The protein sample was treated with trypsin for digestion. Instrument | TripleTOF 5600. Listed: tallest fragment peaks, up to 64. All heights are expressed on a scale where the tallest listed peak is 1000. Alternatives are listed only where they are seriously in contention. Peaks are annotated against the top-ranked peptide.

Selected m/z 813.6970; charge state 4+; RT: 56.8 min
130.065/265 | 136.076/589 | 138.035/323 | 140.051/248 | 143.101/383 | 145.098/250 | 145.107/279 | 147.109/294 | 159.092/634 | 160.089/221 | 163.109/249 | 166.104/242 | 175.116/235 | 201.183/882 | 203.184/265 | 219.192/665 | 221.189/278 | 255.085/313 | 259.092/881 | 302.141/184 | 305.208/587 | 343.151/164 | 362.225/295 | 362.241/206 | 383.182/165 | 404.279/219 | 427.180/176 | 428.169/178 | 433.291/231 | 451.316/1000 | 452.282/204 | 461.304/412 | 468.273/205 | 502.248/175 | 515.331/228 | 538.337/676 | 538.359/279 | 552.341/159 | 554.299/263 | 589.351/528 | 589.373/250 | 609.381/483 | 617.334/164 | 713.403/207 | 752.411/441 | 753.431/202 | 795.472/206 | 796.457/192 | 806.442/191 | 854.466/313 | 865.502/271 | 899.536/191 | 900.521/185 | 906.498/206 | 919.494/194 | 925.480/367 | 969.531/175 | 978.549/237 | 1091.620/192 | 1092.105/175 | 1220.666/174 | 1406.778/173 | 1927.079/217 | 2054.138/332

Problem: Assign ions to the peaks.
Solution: imm. Y 136.076; imm. W 159.092; b1 362.241; y1 451.316; b2 461.304; y2 538.359; b3 589.351; y3 609.381; b4 752.411; y4 795.472; y16(3+) 796.457; b5 865.502; y5-NH3 906.498; b12-NH3(2+) 969.531; b15(2+) 1091.620; b17-NH3(2+) 1220.666; b13 2054.138

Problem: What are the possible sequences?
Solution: [iTRAQ8plex]-GVQYLNEIK[iTRAQ8plex]DSVVAGFQWASK[iTRAQ8plex]
Chance of being right: 99%
Other contenders: none

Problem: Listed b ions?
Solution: b1, b2, b3, b4, b5, b13 and b15.

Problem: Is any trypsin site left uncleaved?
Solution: 1, namely after K9.

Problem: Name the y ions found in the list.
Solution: y1, y2, y3, y4 and y16.

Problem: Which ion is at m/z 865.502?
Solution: The ion b5 accounts for m/z 865.502: the first 5 residues (GVQYL), charge 1+.